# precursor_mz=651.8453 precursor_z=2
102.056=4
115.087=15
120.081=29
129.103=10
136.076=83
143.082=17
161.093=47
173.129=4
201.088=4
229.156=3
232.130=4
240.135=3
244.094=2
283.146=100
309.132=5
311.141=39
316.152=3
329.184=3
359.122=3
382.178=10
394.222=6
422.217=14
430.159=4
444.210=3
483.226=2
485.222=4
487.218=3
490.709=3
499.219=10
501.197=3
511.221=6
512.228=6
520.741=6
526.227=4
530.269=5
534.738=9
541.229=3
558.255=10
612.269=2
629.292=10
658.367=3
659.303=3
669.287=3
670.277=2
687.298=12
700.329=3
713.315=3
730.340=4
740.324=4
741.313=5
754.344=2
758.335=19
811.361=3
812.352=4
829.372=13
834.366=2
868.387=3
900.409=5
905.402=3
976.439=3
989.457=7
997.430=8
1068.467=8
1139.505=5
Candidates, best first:
- TVDVMVKGPGSGR 0.90
Modifications: none
Elemental formula: C54H95N17O18S
Theoretical neutral mass: 1301.6762 Da
Mass error: -0.1 ppm
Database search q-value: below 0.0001
Precursor neutral mass: 1301.676 Da
Peak annotations: 173.129 is a2, 316.152 is b3, 530.269 is y6, 658.367 is y7

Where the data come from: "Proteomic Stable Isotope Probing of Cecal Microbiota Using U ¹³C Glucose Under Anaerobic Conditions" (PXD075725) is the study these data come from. Sample conditions: organism: mouse cecal microbiota; treatment: 100% U-13C glucose labelling; medium: deoxygenated M9 medium with 0.3 g/L sodium thioglycolate; setting: anaerobic incubation. Protein cleavage by trypsin. Acquisition: HCD on Orbitrap Fusion Lumos.